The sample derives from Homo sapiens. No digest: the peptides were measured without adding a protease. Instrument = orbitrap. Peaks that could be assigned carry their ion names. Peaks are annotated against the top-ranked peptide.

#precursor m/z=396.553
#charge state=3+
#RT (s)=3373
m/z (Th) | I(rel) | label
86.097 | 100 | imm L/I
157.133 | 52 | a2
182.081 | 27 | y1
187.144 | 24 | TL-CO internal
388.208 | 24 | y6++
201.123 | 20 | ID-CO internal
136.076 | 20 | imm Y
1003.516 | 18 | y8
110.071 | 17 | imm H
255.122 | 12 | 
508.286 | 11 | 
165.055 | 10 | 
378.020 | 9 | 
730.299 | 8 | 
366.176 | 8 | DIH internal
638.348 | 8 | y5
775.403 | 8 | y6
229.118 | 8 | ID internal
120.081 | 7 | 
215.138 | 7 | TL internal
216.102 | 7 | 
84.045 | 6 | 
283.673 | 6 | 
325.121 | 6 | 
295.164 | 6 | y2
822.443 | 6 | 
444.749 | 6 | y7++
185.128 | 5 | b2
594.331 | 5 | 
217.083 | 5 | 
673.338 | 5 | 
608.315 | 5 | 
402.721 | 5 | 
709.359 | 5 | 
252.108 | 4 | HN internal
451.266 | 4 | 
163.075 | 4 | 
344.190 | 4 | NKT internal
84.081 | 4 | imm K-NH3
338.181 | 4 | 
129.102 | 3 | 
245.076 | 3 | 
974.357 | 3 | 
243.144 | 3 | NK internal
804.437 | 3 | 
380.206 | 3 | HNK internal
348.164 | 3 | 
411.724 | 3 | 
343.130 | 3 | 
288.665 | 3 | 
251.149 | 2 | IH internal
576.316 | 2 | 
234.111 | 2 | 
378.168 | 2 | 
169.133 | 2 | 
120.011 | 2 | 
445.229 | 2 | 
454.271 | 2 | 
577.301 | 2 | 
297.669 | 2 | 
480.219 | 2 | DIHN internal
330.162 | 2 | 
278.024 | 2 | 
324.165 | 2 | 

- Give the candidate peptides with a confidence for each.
  - AIDIHNKTLY (0.99)